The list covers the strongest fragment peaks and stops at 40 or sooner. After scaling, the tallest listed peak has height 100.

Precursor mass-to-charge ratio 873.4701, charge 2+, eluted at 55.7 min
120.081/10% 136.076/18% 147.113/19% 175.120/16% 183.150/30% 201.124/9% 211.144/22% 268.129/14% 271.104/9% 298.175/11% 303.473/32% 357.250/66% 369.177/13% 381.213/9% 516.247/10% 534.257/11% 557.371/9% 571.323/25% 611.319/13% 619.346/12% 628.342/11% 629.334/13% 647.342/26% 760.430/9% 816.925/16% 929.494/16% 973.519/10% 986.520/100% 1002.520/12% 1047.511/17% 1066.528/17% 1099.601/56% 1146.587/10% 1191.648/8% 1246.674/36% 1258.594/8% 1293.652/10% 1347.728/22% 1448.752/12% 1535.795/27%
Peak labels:
  120.08 imm. F
  147.11 y1
  183.15 a2
  201.12 int(SL)
  211.14 b2
  298.18 b3
  357.25 y3
  381.21 b4-H2O
  534.26 int(PSTTF)
  557.37 y5
  619.35 a6
  629.33 b6-H2O
  647.34 b6
  760.43 b7
  816.93 y16^2
  929.49 y9
  986.52 y10
  1099.60 y11
  1246.67 y12
  1258.59 b13-H2O
  1347.73 y13
  1448.75 y14
  1535.80 y15
Sequences that fit:
1) LPSTTFIGGDEASLPLK [0.99]
PTMs: none
Theoretical neutral mass: 1744.9247 Da
Error: +0.5 ppm
Share of listed intensity explained: 69%
Bonds covered: 11 of 16
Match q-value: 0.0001
From protein: 2-oxoglutarate dehydrogenase, mitochondrial (Ogdh1, A8JNU6)
Species: Drosophila melanogaster

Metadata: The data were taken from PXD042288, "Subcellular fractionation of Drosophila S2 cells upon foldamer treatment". Biological source: Drosophila melanogaster. The study examines how synthetic foldamers that mimic double-stranded DNA affect the chromatin-bound proteome, with a focus on interference with the origin recognition complex. Drosophila cells were grown with 10 µM foldamer or without foldamer for 48 h, then separated into subcellular fractions for proteomic comparison. Sample details: material: cultured cells; medium: Schneider's Drosophila medium; time: 48 h. The peptides come from proteins digested with trypsin. The instrument in this experiment was Q Exactive HF; ions were fragmented by HCD.